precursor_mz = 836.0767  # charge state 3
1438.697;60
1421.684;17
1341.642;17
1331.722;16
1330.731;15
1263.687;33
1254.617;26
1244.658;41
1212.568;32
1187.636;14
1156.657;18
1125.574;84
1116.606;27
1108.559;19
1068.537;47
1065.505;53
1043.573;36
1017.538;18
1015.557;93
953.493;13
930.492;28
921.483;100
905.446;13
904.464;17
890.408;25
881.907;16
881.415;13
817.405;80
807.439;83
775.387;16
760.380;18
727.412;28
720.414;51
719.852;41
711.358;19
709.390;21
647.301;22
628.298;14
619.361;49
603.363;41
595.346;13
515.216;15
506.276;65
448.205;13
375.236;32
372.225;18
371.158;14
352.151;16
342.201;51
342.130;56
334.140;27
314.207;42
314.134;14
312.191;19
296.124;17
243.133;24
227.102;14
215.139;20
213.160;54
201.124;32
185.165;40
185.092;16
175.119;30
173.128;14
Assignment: VLELGTNPEDPSEGFNSTIMSLR
Confidence in the match: near certain, 99%
PTMs: none
Chemical formula: C107H172N28O39S
Mass error: +1.0 ppm
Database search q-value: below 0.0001
Protein match: Glycogen phosphorylase (glgP, O66932)
Protein positions: 330-352
Organism: Aquifex aeolicus
Stretches of unproven order: V1-L2, L4-N7, P8-E9, G14-F15, S21-L22
Assignments:
173.128: int(SL-28)
175.119: y1
185.092: int(PS)
185.165: a2
201.124: int(SL)
213.160: b2
215.139: int(TI)
227.102: int(PE)
243.133: int(LE)
296.124: int(PSE-18)
314.134: int(PSE)
314.207: a3
334.140: int(EGF)
342.130: int(PED)
342.201: b3
371.158: int(PSEG)
375.236: y3
506.276: y4
595.346: b6-18
619.361: y5
709.390: b7-18
719.852: y13^2
720.414: y6
807.439: y7
881.415: y16-18^2
881.907: y16-17^2
890.408: y16^2
904.464: y8-17
921.483: y8
953.493: b9
1125.574: y10
1254.617: y11
1341.642: y12
1421.684: y13-17

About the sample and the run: Sample species: Aquifex aeolicus. Experimental condition: strain: VF5; material: cells; medium: SME mineral medium with thiosulfate under H2/CO2; time: late exponential phase; extract: total protein extract (5% SDS), S-Trap digestion. Proteolytic enzyme: trypsin. Spectra were acquired by HCD fragmentation; the instrument was Q Exactive.